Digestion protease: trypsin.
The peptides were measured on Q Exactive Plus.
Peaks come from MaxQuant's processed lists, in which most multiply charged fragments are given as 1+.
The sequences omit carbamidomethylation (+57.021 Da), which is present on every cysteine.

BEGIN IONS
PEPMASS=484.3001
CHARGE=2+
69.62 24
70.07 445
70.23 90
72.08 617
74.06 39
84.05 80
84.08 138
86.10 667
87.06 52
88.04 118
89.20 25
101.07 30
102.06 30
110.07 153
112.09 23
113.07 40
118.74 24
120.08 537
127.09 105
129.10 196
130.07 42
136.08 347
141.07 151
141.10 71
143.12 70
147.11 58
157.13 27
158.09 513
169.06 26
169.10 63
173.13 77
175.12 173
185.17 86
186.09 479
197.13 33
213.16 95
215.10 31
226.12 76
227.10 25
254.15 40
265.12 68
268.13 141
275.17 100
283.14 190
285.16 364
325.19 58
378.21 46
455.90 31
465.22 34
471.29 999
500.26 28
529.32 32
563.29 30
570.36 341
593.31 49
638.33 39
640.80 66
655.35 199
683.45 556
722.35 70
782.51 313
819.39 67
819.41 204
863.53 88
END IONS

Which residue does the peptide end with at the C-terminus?
Lysine, written K.

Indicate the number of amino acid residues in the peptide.
10 residues in total.

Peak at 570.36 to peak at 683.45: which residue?
Spacing 113.09 -> leucine or isoleucine (L/I), residue mass 113.08.

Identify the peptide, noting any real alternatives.
NAVIVPVGAK
Confidence: near certain
Other candidates: none

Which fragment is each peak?
y1 = 147.11; y3 = 275.17; y5 = 471.29; y6 = 570.36; y7 = 683.45; y8 = 782.51; b2 = 186.09; b3 = 285.16; y1-H2O = 129.10; b2-NH3 = 169.06; b3-NH3 = 268.13; a1 = 87.06; a2 = 158.09; VI-CO internal = 185.17; VP internal = 197.13; VI internal = 213.16; PVG internal = 254.15; PVGA internal = 325.19; imm(P) = 70.07; imm(V) = 72.08; imm(K-NH3) = 84.08; imm(L/I) = 86.10

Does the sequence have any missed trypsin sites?
It has none.

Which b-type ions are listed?
b2 and b3.